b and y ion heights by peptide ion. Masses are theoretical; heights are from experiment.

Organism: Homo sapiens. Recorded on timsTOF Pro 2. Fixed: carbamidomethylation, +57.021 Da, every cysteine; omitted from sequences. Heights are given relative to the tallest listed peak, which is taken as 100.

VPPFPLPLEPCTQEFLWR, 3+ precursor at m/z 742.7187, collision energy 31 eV
(441.250, 34) b4; (474.282, 9) y3; (490.253, 53) y7 2+; (618.795, 100) y9 2+; (621.351, 42) y4; (651.386, 23) b6;
(750.393, 11) y5; (861.523, 53) b8; (878.452, 31) y6; (966.987, 53) y15 2+; (979.500, 9) y7; (990.566, 32) b9;
(1015.514, 35) y16 2+; (1236.583, 18) y9

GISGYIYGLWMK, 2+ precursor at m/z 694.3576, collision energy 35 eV
(278.153, 44) y2; (464.233, 100) y3; (478.230, 65) b5; (591.314, 60) b6; (634.338, 51) y5; (797.401, 80) y6;
(910.486, 60) y7; (1073.549, 42) y8

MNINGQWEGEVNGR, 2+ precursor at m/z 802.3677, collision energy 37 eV
(246.091, 58) b2; (346.183, 33) y3; (359.175, 47) b3; (445.252, 46) y4; (473.218, 47) b4; (530.239, 20) b5;
(574.294, 44) y5; (631.316, 46) y6; (658.298, 44) b6; (760.358, 100) y7; (844.377, 8) b7; (946.438, 69) y8;
(973.420, 11) b8; (1074.496, 41) y9; (1131.518, 19) y10; (1245.561, 21) y11